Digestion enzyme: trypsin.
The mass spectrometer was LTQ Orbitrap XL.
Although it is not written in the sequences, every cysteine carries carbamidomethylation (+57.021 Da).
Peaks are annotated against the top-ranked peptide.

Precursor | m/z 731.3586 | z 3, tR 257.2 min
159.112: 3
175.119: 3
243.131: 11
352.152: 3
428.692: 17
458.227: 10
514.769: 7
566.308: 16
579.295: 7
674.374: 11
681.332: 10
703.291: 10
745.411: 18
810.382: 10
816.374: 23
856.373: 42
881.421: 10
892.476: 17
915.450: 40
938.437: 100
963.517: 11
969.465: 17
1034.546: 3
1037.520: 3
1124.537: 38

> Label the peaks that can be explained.
| m/z | ion |
|---|---|
| 175.12 | y1 +R |
| 566.31 | y4 +FML |
| 681.33 | y5 +D |
| 810.38 | y6 +E |
| 881.42 | y7 +A |
| 938.44 | y8 +G |
| 1037.52 | y9 +V |
| 1124.54 | y10 +S |
| 856.37 | b9 |
| 969.47 | b10 +L |

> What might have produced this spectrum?
QGAAQAAEELVSVGAEDFMLR, 99%

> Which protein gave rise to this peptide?
Glutamyl-tRNA reductase (hemA, Q88PW6), residues 313 to 333.